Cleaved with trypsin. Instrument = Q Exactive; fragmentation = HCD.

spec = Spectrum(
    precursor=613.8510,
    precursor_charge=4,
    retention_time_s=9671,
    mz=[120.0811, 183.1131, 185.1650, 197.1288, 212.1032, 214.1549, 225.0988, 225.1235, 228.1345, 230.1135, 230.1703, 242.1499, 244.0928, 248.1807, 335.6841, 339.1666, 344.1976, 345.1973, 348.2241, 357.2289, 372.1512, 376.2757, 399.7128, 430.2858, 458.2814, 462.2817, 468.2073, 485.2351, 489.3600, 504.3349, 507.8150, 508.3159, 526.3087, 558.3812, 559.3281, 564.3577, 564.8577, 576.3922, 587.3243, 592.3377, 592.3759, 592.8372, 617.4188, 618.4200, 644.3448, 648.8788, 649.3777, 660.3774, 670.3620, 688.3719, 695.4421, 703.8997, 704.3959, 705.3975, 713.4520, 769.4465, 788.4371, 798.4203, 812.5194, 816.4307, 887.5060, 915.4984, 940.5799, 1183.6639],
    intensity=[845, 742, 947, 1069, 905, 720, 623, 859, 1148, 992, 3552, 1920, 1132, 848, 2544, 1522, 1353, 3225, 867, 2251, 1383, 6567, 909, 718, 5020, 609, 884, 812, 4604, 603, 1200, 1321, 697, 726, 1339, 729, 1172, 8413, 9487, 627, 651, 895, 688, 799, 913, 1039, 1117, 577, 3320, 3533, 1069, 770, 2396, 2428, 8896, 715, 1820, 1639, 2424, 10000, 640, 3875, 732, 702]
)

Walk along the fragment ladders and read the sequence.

With a charge of 4+, the precursor at m/z 613.8510 amounts to 2451.375 Da as a neutral molecule.

We read the y series from the C-terminus, starting from water plus a proton (19.018):
y1 376.2757: +357.2579 = K(+229.16)
y2 489.3600: +113.0843 = L/I
y3 576.3922: +87.0322 = S
y4 713.4520: +137.0598 = H
y5 812.5194: +99.0674 = V
y6 940.5799: +128.0605 = Q
y8 1183.6639: +243.0840 = a gap, perhaps D + Q, or E + N, or G + W
How far from the last y ion to MH+? 1268.72 = a gap, not read here

b series from the N-terminal end, starting value H+ (1.007):
b1 345.1973: +344.1900 = D with the terminal +229.16
b2 458.2814: +113.0841 = L/I
b3 587.3243: +129.0429 = E
b4 688.3719: +101.0476 = T
b5 816.4307: +128.0588 = Q
b6 915.4984: +99.0677 = V

The complement of y 1183.6639 lies 354.23 from b 915.4984: a gap, not read here

From these steps alone: [TMT6plex]-DLETQV[354.23][243.0840]QVHSLK[TMT6plex]. Leu and Ile weigh the same, so both are written L.

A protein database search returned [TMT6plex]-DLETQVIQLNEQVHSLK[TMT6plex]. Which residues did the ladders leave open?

- IQL: calculated 354.227, observed 354.23
- NE: calculated 243.086, observed 243.0840
Peptide mass: 2451.374 Da (calculated).

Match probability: 99%
Fragment annotation:
376.28 y1
489.36 y2
576.39 y3
713.45 y4
357.23 y4++
812.52 y5
940.58 y6
1183.66 y8
592.34 y8++
648.88 y9++
769.45 y11++
345.20 b1
458.28 b2
587.32 b3
688.37 b4
816.43 b5
915.50 b6
558.38 y3-H2O
695.44 y4-H2O
348.22 y4-H2O++
462.28 y6-NH3++
526.31 y7-H2O++
703.90 y10-H2O++
704.40 y10-NH3++
670.36 b4-H2O
798.42 b5-H2O
430.29 a2
559.33 a3
660.38 a4
788.44 a5
887.51 a6
212.10 TQ-H2O internal
214.15 IQ-CO internal
225.10 HS internal
228.13 QV internal
230.11 TQ internal
242.15 IQ internal
244.09 NE internal
372.15 NEQ internal
485.24 QLNE internal
230.17 intact tag
592.84 y8++ isotope
649.38 y9++ isotope